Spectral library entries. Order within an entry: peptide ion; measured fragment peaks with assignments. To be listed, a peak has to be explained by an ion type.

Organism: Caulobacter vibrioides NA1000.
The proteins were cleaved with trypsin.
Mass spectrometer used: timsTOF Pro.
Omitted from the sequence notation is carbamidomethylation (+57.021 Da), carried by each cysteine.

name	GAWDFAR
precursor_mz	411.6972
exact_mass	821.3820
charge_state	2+
           m/z (Th)  Relative intensity                 ion
           246.1532                  16                  y2
           339.1534                  19            y5-NH3^2
           376.2010                   9              y3-NH3
           393.2214                  91                  y3
           491.2217                  15              y4-NH3
           508.2532                  87                  y4
           677.3099                  13              y5-NH3
           694.3300                 100                  y5
Certainty: very strong, 98%

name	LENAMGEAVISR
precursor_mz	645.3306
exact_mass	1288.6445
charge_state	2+
           m/z (Th)  Relative intensity                 ion
           215.1384                   5                  a2
           226.0815                   1     EN-H2O internal
           243.1331                   6                  b2
           244.0912                   1         EN internal
           262.1500                   6                  y2
           297.1208                   2    ENA-H2O internal
           315.1297                   4        ENA internal
           317.1268                   5        NAM internal
           357.1764                  17                  b3
           375.2336                  11                  y3
           400.2186                   5                  a4
           411.1852                   1              b4-NH3
           428.2131                  21                  b4
           446.1683                   2       ENAM internal
           474.3033                   9                  y4
           531.2589                   3                  a5
           542.2268                   3              b5-NH3
           545.3401                  20                  y5
           559.2549                   9                  b5
           599.2487                   1              b6-NH3
           616.2751                   4                  b6
           636.3204                   7     precursor-H2O^2
           674.3819                  14                  y6
           713.3925                   3              y7-H2O
           728.2874                   3              b7-NH3
           731.4044                 100                  y7
           745.3137                   3                  b7
           799.3229                   2              b8-NH3
           816.3543                   3                  b8
           862.4423                  59                  y8
           915.4252                   3                  b9
           933.4816                  16                  y9
          1047.5243                  41                 y10
          1159.5436                   1             y11-NH3
          1176.5679                   9                 y11
          1289.6512                  26           precursor
Certainty: very strong, 99%